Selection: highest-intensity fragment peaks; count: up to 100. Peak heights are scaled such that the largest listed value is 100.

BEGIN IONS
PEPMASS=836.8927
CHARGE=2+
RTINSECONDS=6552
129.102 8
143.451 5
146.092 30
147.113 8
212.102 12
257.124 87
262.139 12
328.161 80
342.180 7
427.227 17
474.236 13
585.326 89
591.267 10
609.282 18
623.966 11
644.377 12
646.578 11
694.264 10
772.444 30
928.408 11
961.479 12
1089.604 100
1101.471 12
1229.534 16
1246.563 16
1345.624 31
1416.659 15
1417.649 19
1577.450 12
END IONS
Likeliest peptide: [+57.0215]-AQAVQQNEQEVEDK, 0.35 / something unlisted, 0.65
Neutral mass: 1671.771 Da
Peak labels: 129.10 [y1-H2O], 147.11 [y1], 257.12 [b2], 262.14 [y2], 328.16 [b3], 427.23 [b4], 1101.47 [y9-NH3], 1229.53 [y10-NH3], 1246.56 [y10], 1345.62 [y11], 1416.66 [y12]

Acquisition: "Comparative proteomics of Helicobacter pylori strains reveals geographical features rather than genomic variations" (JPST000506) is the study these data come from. Experimental condition: organism: Helicobacter pylori. The protein sample was treated with trypsin for digestion.